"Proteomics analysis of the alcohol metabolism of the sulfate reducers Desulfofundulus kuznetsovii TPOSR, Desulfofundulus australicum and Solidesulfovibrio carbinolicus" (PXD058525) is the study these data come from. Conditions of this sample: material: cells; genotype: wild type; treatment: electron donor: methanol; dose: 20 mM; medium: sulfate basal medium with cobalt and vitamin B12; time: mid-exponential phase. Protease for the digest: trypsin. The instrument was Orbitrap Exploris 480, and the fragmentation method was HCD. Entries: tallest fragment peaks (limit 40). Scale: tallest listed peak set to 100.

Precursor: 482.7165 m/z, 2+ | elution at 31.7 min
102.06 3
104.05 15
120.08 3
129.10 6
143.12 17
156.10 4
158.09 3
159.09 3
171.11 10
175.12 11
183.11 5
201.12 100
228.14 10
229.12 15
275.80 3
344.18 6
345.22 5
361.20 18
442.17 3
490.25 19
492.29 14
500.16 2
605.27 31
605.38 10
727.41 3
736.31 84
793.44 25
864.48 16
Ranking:
1. DIMDEWR | 0.99
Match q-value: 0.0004
Protein match: HD family phosphohydrolase (C3Y92_00340, A0A4P6HF39)
Peak identities:
102.06 3 Imm-E
104.05 15 Imm-M
120.08 3 ?
129.10 6 ?
143.12 17 ?
156.10 4 ?
158.09 3 y1-NH3
159.09 3 Imm-W
171.11 10 ?
175.12 11 y1
183.11 5 ?
201.12 100 a2
228.14 10 ?
229.12 15 b2
275.80 3 ?
344.18 6 y2-NH3
345.22 5 ?
361.20 18 y2
442.17 3 ?
490.25 19 y3
492.29 14 ?
500.16 2 ?
605.27 31 y4
605.38 10 ?
727.41 3 ?
736.31 84 y5
793.44 25 ?
864.48 16 ?